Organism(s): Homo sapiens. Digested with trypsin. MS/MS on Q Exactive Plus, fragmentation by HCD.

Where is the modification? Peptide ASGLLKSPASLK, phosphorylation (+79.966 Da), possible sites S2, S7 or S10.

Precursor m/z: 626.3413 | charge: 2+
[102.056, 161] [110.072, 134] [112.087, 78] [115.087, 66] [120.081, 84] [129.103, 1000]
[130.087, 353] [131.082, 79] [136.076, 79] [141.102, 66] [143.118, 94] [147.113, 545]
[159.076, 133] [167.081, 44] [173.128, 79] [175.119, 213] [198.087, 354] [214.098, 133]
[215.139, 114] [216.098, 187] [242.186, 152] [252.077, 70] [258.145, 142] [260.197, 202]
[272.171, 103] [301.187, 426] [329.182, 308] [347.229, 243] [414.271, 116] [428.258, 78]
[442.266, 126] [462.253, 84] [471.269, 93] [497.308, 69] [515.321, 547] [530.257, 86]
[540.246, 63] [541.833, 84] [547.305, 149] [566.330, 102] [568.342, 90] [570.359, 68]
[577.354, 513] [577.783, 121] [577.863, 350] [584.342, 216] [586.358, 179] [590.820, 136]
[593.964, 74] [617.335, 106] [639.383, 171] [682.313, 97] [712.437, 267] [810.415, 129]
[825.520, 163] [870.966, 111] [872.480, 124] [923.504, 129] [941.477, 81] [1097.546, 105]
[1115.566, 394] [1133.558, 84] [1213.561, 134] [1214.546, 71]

A modification at S7 accounts for y3 at 347.229 and y5 at 515.321, whereas one at S10 does not. Take b3 at 216.098, b4 at 329.182 and y10²⁺ at 547.305: this evidence fits S7 and not S2. Result: site S7, ASGLLKS[Phospho]PASLK.

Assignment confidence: secure
Ion assignments:
147.113 y1 +K
260.197 y2 +L
347.229 y3 +S
515.321 y5 +PA
682.313 y6 +S[Phospho]
810.415 y7 +K
923.504 y8 +L
462.253 y8²⁺
547.305 y10²⁺ +GL
590.820 y11²⁺ +S
159.076 b2 +AS
216.098 b3 +G
329.182 b4 +L
442.266 b5 +L
570.359 b6 +K
129.103 y1-H2O
130.087 y1-NH3
242.186 y2-H2O
497.308 y5-H2O
584.342 y6-H3PO4
712.437 y7-H3PO4
825.520 y8-H3PO4
541.833 y11-H3PO4²⁺
198.087 b3-H2O
639.383 b7-H3PO4
131.082 a2
301.187 a4
414.271 a5
577.354 parent-H3PO4²⁺
617.335 parent-H2O²⁺
258.145 SGL internal